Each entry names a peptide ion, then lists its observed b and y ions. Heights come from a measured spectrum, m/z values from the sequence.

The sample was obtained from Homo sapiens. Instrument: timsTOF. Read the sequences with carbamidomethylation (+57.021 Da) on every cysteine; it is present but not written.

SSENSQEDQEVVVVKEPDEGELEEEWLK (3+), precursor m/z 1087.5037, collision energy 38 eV
505.189(100.0) b5
762.290(37.3) b7
833.404(51.4) y6
865.910(29.6) y14^2
894.418(87.3) b16^2
964.978(55.6) y16^2
1064.979(95.8) b19^2
1132.552(62.7) y9
1158.011(59.1) b21^2
1314.632(43.0) y22^2
1332.555(25.3) b12
1378.661(54.9) y23^2
1422.177(61.3) y24^2
1431.623(28.2) b13
1473.674(39.4) y12
1501.157(40.1) b26^2

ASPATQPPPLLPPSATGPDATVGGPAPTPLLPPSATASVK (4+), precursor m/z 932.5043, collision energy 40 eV
327.166(35.2) b4
333.213(37.3) y3
428.214(46.9) b5
429.240(59.7) y9^2
485.782(51.0) y10^2
556.273(40.3) b6
576.335(53.1) y6
590.850(47.9) y12^2
653.325(20.4) b7
663.367(21.4) y7
689.901(31.6) y14^2
760.420(34.7) y8
773.946(54.6) y16^2
802.456(27.1) y17^2
830.967(59.2) y18^2
857.473(100.0) y9
880.501(38.8) y19^2
960.515(35.2) b10
970.557(15.8) y10
1072.583(45.4) y23^2
1073.599(57.7) b11
1083.641(17.3) y11
1101.094(25.5) y24^2
1151.618(47.9) y25^2
1180.694(45.9) y12
1187.137(74.5) y26^2
1281.741(38.3) y13
1327.705(49.0) y29^2
1378.794(17.9) y14
1660.927(18.4) y18

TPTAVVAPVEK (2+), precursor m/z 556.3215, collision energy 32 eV
300.155(42.3) b3
371.193(40.8) b4
375.224(66.2) y3
470.261(57.0) b5
472.277(40.8) y4
543.314(98.6) y5
640.366(42.3) b7
642.382(100.0) y6
741.451(69.0) y7
812.488(49.3) y8
836.488(27.5) b9
913.535(98.6) y9
1010.588(31.7) y10

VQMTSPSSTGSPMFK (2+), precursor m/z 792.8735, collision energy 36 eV
228.134(57.7) b2
359.175(52.9) b3
425.222(68.8) y3
460.222(75.1) b4
522.274(100.0) y4
547.254(49.7) b5
609.307(23.8) y5
644.307(40.7) b6
666.328(66.1) y6
731.339(31.7) b7
767.376(70.9) y7
854.408(15.9) y8
941.440(45.0) y9
1038.492(65.1) y10
1063.472(19.6) b11
1125.525(51.9) y11
1226.572(59.3) y12
1357.613(36.5) y13

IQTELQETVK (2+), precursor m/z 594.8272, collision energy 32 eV
242.150(45.1) b2
472.240(54.9) b4
476.271(34.7) y4
604.330(99.3) y5
717.414(47.9) y6
842.425(42.4) b7
846.457(61.8) y7
947.504(100.0) y8
1075.563(65.3) y9

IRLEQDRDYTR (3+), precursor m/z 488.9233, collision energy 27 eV
355.683(66.1) y5^2
383.277(67.2) b3
439.230(52.7) y3
477.225(100.0) y7^2
512.319(58.1) b4
554.257(52.1) y4
595.302(69.3) b9^2
598.289(76.4) y9^2
640.378(36.0) b5
645.826(48.4) b10^2
676.339(76.9) y10^2
755.405(23.1) b6

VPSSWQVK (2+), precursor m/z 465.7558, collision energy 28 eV
371.193(39.9) b4
374.240(28.6) y3
560.319(53.2) y4
647.351(37.9) y5
685.330(19.2) b6
734.383(95.1) y6
784.399(27.1) b7
831.436(100.0) y7

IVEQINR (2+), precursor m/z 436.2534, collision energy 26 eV
289.162(22.9) y2
342.202(16.2) b3
402.246(25.6) y3
470.261(22.2) b4
530.305(30.4) y4
659.347(100.0) y5
758.416(39.8) y6

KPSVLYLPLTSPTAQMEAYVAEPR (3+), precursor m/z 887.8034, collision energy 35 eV
272.172(39.2) y2
401.214(28.4) y3
472.251(61.4) y4
533.255(37.5) y9^2
571.320(30.1) y5
600.355(65.9) b11^2
688.403(40.3) b6
731.853(17.6) y13^2
734.383(43.2) y6
734.924(100.0) b14^2
775.369(33.5) y14^2
798.953(47.7) b15^2
801.487(61.4) b7
805.420(42.6) y7
825.893(30.7) y15^2
864.474(35.2) b16^2
882.435(64.8) y16^2
928.995(41.5) b17^2
930.962(80.1) y17^2
934.463(61.9) y8
964.514(70.5) b18^2
987.504(27.3) y18^2
1011.624(25.6) b9
1046.045(66.5) b19^2
1065.503(30.7) y9
1095.579(81.2) b20^2
1112.671(29.0) b10
1131.098(61.9) b21^2
1193.562(53.4) y10
1195.619(38.1) b22^2
1199.703(21.6) b11
1218.628(34.1) y22^2
1365.647(69.3) y12
1397.804(42.6) b13

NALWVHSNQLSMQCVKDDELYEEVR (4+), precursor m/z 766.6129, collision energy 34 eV
299.171(20.6) b3
348.172(34.6) y5^2
403.230(34.9) y3
404.714(49.2) y6^2
461.730(37.5) b8^2
469.235(9.5) y7^2
525.759(39.0) b9^2
532.273(31.1) y4
648.309(25.1) y10^2
695.336(12.1) y5
777.859(37.8) y12^2
808.420(20.3) y6
841.888(30.8) y13^2
907.408(19.0) y14^2
937.463(19.7) y7
950.924(100.0) y15^2
1007.466(25.1) y16^2
1050.512(14.0) b9
1052.490(13.0) y8
1071.496(18.7) y17^2
1128.512(14.3) b19^2
1128.517(22.9) y18^2
1167.516(18.1) y9
1295.611(13.6) y10
1394.680(30.5) y11
1554.710(17.1) y12

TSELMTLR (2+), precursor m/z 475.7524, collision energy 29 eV
318.130(68.7) b3
389.251(100.0) y3
431.214(84.8) b4
520.291(58.5) y4
633.375(66.1) y5
663.302(35.6) b6
762.418(65.2) y6
849.450(62.7) y7

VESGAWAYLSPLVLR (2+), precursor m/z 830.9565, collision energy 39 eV
229.118(91.9) b2
288.203(65.8) y2
387.271(81.1) y3
444.209(67.6) b5
597.408(54.1) y5
630.288(27.9) b6
684.440(93.7) y6
701.325(32.4) b7
797.524(74.8) y7
864.389(67.6) b8
960.588(100.0) y8
977.473(84.7) b9
1031.625(92.8) y9
1217.704(48.7) y10
1288.741(43.2) y11
1345.763(37.8) y12
1432.795(78.4) y13

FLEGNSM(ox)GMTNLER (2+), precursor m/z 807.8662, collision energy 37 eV
261.160(50.7) b2
304.162(32.8) y2
390.202(100.0) b3
417.246(60.4) y3
447.224(53.7) b4
531.289(95.5) y4
561.267(53.0) b5
632.336(35.8) y5
648.299(40.3) b6
763.377(64.9) y6
795.334(95.5) b7
820.398(54.5) y7
967.434(29.9) y8
983.396(31.3) b9
1054.466(29.9) y9
1168.509(46.3) y10
1225.530(32.1) y11
1354.573(21.6) y12
1440.613(29.9) b13
1467.657(24.6) y13

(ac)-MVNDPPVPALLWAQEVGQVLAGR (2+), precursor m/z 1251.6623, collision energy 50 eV
232.140(46.0) y2
303.178(100.0) y3
416.262(92.9) y4
515.330(46.0) y5
599.249(77.9) b5
696.302(38.9) b6
700.410(60.2) y7
795.371(41.6) b7
799.478(55.8) y8
892.423(70.8) b8
1076.544(54.9) b10
1189.629(62.8) b11
1313.696(34.5) y12
1375.708(41.6) b12